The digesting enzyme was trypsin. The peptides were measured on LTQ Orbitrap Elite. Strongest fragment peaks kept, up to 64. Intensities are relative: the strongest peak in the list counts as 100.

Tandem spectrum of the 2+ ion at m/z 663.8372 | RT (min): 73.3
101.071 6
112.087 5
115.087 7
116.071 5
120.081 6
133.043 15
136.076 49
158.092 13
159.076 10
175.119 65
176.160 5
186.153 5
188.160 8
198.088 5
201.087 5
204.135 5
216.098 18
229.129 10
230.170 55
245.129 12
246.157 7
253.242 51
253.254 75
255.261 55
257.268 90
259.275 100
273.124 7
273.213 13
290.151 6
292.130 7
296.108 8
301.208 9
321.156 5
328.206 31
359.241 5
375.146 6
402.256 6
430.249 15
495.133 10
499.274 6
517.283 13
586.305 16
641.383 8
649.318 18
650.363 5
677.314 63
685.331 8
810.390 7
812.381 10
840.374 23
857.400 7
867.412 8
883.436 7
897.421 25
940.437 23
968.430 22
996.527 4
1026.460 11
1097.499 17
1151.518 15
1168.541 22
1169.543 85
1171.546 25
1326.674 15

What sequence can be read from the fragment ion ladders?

The precursor, m/z 663.8372 with charge state 2+, has neutral mass 1325.660 Da.

From the C-terminus, the y series, with water plus one proton (19.018) as its origin:
y1 175.119: +156.101 = R
y2 246.157: +71.038 = A
y3 359.241: +113.084 = L/I
y5 650.363: +291.122 = maybe Q + Y; order not shown
y6 810.390: +160.027 = C(+57.02)
y7 897.421: +87.031 = S
y8 1026.460: +129.039 = E
Intact peptide (MH+) less the final y ion: 300.21 = A with the terminal +229.16

b ions in order from the N-terminus, measured from a proton (1.007):
b1 301.208: +300.201 = A with the terminal +229.16
b2 430.249: +129.041 = E
b3 517.283: +87.034 = S
b4 677.314: +160.031 = C(+57.02)
b5 840.374: +163.060 = Y
b6 968.430: +128.056 = Q
MH+ less water exceeds the last b ion by 340.23, corresponding to residues not identified by this step

The peptide matched here is [TMT6plex]-AESC[Carbamidomethyl]YQLAR; its mass is calculated as 1325.660 Da. These steps cannot tell L from I.

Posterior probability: 0.99
Annotation:
101.07  imm Q
112.09  imm R-17
133.04  imm C(cam)
136.08  imm Y
158.09  y1-17
175.12  y1
229.13  y2-17
230.17  intact tag
246.16  y2
273.21  a1
301.21  b1
359.24  y3
402.26  a2
430.25  b2
499.27  b3-18
517.28  b3
649.32  a4
650.36  y5
677.31  b4
810.39  y6
812.38  a5
840.37  b5
897.42  y7
940.44  a6
968.43  b6
1026.46  y8
1326.67  prec